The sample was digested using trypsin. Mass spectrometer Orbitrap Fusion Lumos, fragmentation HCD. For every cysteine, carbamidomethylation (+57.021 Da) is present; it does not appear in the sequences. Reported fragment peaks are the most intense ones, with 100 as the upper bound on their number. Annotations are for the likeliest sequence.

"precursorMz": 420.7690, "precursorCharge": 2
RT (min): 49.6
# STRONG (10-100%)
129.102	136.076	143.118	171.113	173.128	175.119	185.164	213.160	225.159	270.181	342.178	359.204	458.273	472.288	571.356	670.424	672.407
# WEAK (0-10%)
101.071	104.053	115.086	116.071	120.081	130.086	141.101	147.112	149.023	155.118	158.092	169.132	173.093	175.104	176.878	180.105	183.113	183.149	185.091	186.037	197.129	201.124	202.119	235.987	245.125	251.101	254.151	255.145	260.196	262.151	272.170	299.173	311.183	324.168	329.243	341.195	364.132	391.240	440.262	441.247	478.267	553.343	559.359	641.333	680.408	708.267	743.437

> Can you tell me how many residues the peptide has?
It contains 8 residues.

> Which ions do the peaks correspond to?
175.119 -> y1 +R; 262.151 -> y2 +S; 359.204 -> y3 +P; 458.273 -> y4 +V; 571.356 -> y5 +L; 670.424 -> y6 +V; 171.113 -> b2 +GL; 270.181 -> b3 +V; 158.092 -> y1-NH3; 245.125 -> y2-NH3; 341.195 -> y3-H2O; 342.178 -> y3-NH3; 440.262 -> y4-H2O; 441.247 -> y4-NH3; 553.343 -> y5-H2O; 143.118 -> a2; 169.132 -> internal VP-CO; 185.091 -> internal PS; 185.164 -> internal LV-CO; 197.129 -> internal VP; 213.160 -> internal LV

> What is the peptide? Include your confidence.
GLVLVPSR (99%)

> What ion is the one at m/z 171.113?
Identity of m/z 171.113: b2 - the first 2 residues (GL), charge 1+.

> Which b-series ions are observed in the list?
b2 and b3.

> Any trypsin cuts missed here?
None.

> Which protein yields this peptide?
Probable ATP-dependent RNA helicase DDX28 (DDX28, Q9NUL7), residues 206 to 213.